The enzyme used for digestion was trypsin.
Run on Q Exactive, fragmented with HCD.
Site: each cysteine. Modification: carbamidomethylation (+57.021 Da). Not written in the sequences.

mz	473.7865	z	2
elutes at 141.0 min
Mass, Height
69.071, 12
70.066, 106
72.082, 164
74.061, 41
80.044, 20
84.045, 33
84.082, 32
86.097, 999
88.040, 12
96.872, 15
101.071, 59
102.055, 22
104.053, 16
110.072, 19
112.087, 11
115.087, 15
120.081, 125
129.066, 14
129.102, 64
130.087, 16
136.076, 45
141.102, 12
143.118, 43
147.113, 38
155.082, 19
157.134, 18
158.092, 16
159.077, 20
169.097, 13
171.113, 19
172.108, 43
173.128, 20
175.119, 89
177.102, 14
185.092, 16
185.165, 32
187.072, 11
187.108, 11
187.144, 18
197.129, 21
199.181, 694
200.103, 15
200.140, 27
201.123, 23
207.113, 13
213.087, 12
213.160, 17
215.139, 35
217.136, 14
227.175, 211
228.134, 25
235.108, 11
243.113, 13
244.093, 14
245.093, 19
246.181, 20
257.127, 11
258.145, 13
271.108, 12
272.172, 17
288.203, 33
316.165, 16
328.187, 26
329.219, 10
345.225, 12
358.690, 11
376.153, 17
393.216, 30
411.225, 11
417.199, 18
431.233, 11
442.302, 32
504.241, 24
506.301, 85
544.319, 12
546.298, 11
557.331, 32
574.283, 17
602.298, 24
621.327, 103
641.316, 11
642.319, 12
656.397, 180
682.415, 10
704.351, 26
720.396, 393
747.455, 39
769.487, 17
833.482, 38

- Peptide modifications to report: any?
  Yes, list oxidation on M6.

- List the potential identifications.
  LIVDLM[Oxidation]VK, 99%

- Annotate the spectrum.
  72.082 imm(V), 84.082 imm(K-NH3), 86.097 imm(L/I), 88.040 imm(D), 104.053 imm(M), 129.102 y1-H2O, 130.087 y1-NH3, 147.113 y1, 185.165 int(IV-CO), 199.181 a2, 213.160 int(IV), 227.175 b2, 246.181 y2, 328.187 int(IVD), 329.219 y3-CH4SO, 376.153 int(DLM[Oxidation]), 393.216 y3, 442.302 y4-CH4SO, 506.301 y4, 557.331 y5-CH4SO, 621.327 y5, 656.397 y6-CH4SO, 720.396 y6, 769.487 y7-CH4SO, 833.482 y7

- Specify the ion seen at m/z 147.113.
  m/z 147.113 = y1; the last residue (K), charge 1+.

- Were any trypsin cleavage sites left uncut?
  Zero missed sites.

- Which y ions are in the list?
  y1, y2, y3, y4, y5, y6 and y7.

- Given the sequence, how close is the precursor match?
  The calculated m/z equals 473.7857; accordingly, the error equals +1.6 ppm.